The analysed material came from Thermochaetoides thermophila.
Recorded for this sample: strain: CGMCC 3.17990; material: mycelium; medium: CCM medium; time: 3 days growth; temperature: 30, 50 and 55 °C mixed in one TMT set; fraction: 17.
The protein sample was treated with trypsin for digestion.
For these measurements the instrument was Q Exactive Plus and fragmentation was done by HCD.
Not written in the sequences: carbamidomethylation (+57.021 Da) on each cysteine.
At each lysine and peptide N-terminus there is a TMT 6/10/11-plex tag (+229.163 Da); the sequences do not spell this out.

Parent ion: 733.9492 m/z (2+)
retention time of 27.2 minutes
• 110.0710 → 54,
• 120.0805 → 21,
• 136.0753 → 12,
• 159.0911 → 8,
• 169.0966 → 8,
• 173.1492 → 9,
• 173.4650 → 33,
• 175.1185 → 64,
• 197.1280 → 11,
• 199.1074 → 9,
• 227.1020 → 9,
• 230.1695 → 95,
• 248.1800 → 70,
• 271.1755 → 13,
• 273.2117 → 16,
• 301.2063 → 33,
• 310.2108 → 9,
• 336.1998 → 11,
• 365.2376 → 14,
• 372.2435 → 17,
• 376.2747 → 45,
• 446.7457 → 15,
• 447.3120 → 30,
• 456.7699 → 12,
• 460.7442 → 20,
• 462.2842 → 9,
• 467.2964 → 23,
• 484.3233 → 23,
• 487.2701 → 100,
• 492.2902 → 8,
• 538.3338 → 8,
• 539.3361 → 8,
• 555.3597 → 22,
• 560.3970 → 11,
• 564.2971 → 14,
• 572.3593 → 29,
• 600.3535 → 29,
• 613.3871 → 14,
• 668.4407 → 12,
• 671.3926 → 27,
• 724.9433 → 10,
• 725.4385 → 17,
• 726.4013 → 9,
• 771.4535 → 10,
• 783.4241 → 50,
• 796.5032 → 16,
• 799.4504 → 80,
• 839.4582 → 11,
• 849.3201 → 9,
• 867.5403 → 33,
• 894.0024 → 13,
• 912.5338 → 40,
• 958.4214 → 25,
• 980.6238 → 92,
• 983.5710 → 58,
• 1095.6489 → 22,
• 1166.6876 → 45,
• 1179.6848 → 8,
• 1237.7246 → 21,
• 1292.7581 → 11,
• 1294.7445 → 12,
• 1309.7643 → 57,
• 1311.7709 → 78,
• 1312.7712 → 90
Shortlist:
#1 AADLAQIAPVLR, 99%
PTMs: only the fixed ones | Molecular formula: C63[13C]4H116N17[15N]O18 | Intensity explained: 54% | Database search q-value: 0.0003 | From protein: Transcription initiation factor IIF subunit alpha-like protein (CTHT_0029340, G0S846) | Position in protein: 199-210 | Species: Chaetomium thermophilum | Measured neutral mass: 1465.884 Da | Order not fixed by the main ion series: P9-V10
Fragment ions: 169.10 (int. AP), 175.12 (y1), 197.13 (int. PV), 230.17 (intact tag), 271.18 (y2-NH3), 273.21 (a1), 301.21 (b1), 310.21 (int. PVL), 372.24 (b2), 467.30 (y4-NH3), 484.32 (y4), 487.27 (b3), 538.33 (y5-NH3), 555.36 (y5), 572.36 (a4), 600.35 (b4), 668.44 (y6), 671.39 (b5), 724.94 (p-H2O(2+)), 725.44 (p-NH3(2+)), 771.45 (a6), 796.50 (y7), 799.45 (b6), 867.54 (y8), 912.53 (b7), 980.62 (y9), 983.57 (b8), 1095.65 (y10), 1166.69 (y11), 1179.68 (b10)